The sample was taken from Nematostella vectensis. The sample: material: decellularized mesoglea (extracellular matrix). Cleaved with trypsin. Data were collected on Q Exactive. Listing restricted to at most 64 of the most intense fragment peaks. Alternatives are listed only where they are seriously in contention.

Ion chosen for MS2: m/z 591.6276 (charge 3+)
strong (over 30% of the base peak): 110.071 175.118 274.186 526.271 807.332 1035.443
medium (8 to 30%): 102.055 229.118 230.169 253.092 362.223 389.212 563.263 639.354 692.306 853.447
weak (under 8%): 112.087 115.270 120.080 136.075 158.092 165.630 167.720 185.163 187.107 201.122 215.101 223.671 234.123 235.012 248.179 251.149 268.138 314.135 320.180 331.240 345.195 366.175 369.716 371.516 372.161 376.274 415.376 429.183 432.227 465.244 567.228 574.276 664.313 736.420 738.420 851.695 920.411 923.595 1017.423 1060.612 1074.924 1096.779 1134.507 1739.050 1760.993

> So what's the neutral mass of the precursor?
That works out to 1771.861 Da: (m/z − 1.00728) × 3.

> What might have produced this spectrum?
(+229.16)-DW(+31.99)EDLDVLHDVR (0.90)

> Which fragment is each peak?
274.186 = y2, 807.332 = b4, 526.271 = y4, 1035.443 = b6, 110.071 = imm H, 175.118 = y1, 639.354 = y5, 389.212 = y3, 692.306 = b3, 230.169 = cleaved tag, 102.055 = imm E, 253.092 = internal HD, 853.447 = y7, 563.263 = b2, 229.118 = internal DL, 320.180 = y5 2+, 738.420 = y6, 1134.507 = b7, 345.195 = b1, 920.411 = b5, 187.107 = internal DV-CO, 251.149 = internal LH, 369.716 = y6 2+, 366.175 = internal LHD, 112.087 = imm R-NH3, 465.244 = internal DVLH, 664.313 = a3, 201.122 = internal DL-CO, 1017.423 = b6-H2O, 215.101 = internal DV, 158.092 = y1-NH3

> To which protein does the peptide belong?
Death domain-containing protein (NEMVEDRAFT_v1g215379, A7SPE5), residues 989 to 1000.

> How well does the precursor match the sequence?
From the calculated m/z, 591.6266, an error of +1.7 ppm follows.